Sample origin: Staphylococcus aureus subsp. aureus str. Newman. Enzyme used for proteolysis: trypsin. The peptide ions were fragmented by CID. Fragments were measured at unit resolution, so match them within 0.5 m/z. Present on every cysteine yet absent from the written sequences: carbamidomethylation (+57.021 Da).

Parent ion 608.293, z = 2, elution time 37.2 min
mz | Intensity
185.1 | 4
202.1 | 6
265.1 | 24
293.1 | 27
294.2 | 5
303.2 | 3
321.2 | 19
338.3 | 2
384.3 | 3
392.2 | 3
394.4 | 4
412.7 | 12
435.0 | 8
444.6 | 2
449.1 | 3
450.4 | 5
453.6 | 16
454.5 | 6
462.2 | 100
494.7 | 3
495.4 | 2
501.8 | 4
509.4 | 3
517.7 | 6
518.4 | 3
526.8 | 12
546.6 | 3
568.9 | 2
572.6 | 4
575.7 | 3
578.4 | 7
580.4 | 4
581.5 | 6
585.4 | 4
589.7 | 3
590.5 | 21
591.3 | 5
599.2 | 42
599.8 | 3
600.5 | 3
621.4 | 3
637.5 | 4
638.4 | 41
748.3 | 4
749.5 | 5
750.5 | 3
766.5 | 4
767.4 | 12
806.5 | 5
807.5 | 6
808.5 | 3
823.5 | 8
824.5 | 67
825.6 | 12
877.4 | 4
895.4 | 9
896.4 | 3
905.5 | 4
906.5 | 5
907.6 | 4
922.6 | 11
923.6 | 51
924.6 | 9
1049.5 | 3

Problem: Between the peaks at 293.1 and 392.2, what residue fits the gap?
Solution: The gap amounts to 99.1; the matching residue is valine (V) at residue mass 99.1.

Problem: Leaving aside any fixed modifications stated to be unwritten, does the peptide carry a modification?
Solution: Yes, specifically a heavy SILAC label on K9 and a heavy SILAC label on R10.

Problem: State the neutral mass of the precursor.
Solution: By the relation M = (m/z − 1.00728) × 2, M is 1214.571 Da.

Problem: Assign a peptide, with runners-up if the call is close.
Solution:
  YEVGEGMEK[+8.0142]R[+10.0083] 0.99

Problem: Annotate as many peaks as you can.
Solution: y1 185.1 | a2 265.1 | b2 293.1 | y2-H2O 303.2 | y2 321.2 | b3 392.2 | y7++ 412.7 | y3 450.4 | y8-H2O++ 453.6 | y8++ 462.2 | y9++ 526.8 | b5 578.4 | y4 581.5 | parent-H2O++ 599.2 | y5-NH3 621.4 | y5 638.4 | b7-H2O 748.3 | y6-H2O 749.5 | b7 766.5 | y6 767.4 | y7-H2O 806.5 | y7-NH3 807.5 | y7-NH3 13C 808.5 | y7 824.5 | y7 13C 825.6 | b8-H2O 877.4 | b8 895.4 | b8 13C 896.4 | y8-H2O 905.5 | y8-NH3 906.5 | y8 923.6 | y8 13C 924.6